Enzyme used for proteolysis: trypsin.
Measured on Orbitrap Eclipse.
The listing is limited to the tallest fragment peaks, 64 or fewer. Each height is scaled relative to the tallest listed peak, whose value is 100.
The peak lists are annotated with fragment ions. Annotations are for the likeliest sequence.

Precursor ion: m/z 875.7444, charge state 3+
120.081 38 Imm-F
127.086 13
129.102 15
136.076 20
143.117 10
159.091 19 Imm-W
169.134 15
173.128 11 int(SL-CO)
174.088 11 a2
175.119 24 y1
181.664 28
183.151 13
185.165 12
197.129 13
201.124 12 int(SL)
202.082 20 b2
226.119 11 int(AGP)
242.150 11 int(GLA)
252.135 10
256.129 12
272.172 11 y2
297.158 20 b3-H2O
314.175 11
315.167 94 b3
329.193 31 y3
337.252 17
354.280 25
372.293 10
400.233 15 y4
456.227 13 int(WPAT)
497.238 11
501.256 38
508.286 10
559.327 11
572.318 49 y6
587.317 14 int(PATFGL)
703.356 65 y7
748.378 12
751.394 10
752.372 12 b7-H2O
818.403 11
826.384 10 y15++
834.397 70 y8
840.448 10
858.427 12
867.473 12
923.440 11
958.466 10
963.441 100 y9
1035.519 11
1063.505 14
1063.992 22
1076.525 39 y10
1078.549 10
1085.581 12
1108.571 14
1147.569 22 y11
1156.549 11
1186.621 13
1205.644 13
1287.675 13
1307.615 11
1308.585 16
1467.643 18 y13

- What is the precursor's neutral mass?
  Neutral mass = 3 × (m/z − 1.00728) = 2624.211 Da.

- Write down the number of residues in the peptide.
  24 amino acid residues.

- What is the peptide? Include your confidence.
  1. NSLWPATFGLAC(+57.02)C(+57.02)AIEMMATAGPR [99%]

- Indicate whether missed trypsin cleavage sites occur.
  Zero missed sites.